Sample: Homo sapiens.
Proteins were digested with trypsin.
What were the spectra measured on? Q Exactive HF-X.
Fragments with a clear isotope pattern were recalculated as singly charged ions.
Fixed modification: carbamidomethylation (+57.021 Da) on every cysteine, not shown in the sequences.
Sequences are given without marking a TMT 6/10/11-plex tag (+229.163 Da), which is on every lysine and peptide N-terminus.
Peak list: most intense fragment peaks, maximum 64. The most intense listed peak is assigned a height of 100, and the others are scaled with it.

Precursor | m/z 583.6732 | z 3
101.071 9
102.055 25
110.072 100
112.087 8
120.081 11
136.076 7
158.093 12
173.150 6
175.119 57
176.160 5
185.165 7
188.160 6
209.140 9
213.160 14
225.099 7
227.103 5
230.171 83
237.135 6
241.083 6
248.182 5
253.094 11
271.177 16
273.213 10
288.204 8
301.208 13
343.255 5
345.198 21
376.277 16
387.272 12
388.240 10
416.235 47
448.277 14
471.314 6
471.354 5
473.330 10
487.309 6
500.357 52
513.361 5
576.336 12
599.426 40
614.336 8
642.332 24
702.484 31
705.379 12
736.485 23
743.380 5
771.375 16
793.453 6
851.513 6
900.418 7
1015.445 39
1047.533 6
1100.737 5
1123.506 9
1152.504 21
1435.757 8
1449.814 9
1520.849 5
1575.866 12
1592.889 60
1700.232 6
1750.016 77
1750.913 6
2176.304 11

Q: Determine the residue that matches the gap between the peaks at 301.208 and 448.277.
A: Gap: 147.069 | Match: phenylalanine (F) | Residue mass: 147.068

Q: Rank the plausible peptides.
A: AFQEQVDKLGR, probability 98%

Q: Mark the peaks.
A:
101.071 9 immonium Q
102.055 25 immonium E
110.072 100 ?
112.087 8 immonium R-17
120.081 11 immonium F
136.076 7 ?
158.093 12 y1-17
173.150 6 ?
175.119 57 y1
176.160 5 ?
185.165 7 ?
188.160 6 ?
209.140 9 ?
213.160 14 ?
225.099 7 ?
227.103 5 ?
230.171 83 whole tag
237.135 6 ?
241.083 6 ?
248.182 5 ?
253.094 11 ?
271.177 16 ?
273.213 10 a1
288.204 8 ?
301.208 13 b1
343.255 5 ?
345.198 21 ?
376.277 16 ?
387.272 12 ?
388.240 10 ?
416.235 47 ?
448.277 14 b2
471.314 6 ?
471.354 5 ?
473.330 10 ?
487.309 6 ?
500.357 52 ?
513.361 5 ?
576.336 12 b3
599.426 40 ?
614.336 8 ?
642.332 24 ?
702.484 31 y4
705.379 12 b4
736.485 23 ?
743.380 5 ?
771.375 16 ?
793.453 6 ?
851.513 6 ?
900.418 7 ?
1015.445 39 ?
1047.533 6 b7
1100.737 5 ?
1123.506 9 ?
1152.504 21 ?
1435.757 8 ?
1449.814 9 ?
1520.849 5 ?
1575.866 12 ?
1592.889 60 ?
1700.232 6 ?
1750.016 77 ?
1750.913 6 ?
2176.304 11 ?

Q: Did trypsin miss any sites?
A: The peptide has 1, after K8.

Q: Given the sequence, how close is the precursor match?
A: Error in ppm: -0.5 (calculated m/z 583.6735).